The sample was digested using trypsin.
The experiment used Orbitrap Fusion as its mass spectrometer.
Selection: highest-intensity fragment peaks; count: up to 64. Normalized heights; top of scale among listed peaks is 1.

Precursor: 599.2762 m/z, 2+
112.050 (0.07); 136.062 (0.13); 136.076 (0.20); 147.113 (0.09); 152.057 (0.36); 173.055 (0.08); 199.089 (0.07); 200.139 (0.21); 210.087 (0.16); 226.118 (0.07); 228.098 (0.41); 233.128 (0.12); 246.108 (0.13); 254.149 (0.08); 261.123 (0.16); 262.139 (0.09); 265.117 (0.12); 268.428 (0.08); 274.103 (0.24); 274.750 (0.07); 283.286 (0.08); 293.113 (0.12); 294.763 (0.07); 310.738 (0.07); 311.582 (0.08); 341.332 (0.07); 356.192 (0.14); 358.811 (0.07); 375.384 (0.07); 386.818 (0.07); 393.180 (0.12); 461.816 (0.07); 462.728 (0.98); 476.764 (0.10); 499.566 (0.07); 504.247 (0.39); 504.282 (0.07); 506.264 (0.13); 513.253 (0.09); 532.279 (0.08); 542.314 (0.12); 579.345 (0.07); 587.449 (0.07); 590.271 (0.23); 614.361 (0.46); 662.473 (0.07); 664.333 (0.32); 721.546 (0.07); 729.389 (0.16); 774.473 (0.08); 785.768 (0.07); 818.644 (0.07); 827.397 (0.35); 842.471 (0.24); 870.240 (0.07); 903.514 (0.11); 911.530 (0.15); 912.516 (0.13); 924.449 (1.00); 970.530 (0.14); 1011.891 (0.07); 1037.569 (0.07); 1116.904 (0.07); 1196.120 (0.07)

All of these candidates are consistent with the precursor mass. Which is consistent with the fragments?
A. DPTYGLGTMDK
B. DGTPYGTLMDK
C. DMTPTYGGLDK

The answer is B.

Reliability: near certain, 99%
Assignments: y1+ 147.11; y2+ 262.14; y3+ 393.18; y4+ 506.26; y6+ 664.33; y7+ 827.40; y8+ 924.45; y8++ 462.73; y9++ 513.25; b2+ 173.06; b3+ 274.10; y9-H2O++ 504.25; a3+ 246.11; precursor-H2O++ 590.27; int. PY-CO 233.13; int. PY 261.12; int. PYGTL 532.28; imm Y 136.08